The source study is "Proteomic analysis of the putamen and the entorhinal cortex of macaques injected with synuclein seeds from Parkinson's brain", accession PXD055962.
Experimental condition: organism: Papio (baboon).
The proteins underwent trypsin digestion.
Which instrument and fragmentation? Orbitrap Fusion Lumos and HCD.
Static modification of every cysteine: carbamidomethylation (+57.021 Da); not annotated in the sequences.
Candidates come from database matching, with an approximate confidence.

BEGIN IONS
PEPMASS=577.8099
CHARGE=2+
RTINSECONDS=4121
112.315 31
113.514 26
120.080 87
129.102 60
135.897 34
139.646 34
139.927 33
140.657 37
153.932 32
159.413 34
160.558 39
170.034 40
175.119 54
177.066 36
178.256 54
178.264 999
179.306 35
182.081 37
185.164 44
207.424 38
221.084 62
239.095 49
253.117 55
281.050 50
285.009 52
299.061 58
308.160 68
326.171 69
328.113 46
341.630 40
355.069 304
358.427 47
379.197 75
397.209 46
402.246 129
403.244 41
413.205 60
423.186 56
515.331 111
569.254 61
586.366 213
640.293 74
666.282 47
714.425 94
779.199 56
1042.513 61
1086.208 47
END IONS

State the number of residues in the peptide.
It has 10 residues.

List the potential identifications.
[-17.0265]-QESLQAILNR
How sure: 99%

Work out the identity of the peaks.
[(586.366, "y(5)"), (402.246, "y(3)"), (515.331, "y(4)"), (714.425, "y(6)"), (640.293, "b(6)"), (569.254, "b(5)"), (423.186, "b(4)-H2O"), (175.119, "y(1)"), (328.113, "b(3)")]

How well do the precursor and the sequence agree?
Since the calculated m/z is 577.8118, the error works out to -3.4 ppm.

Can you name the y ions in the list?
y1, y3, y4, y5 and y6.

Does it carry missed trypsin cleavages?
Missed cleavages: none.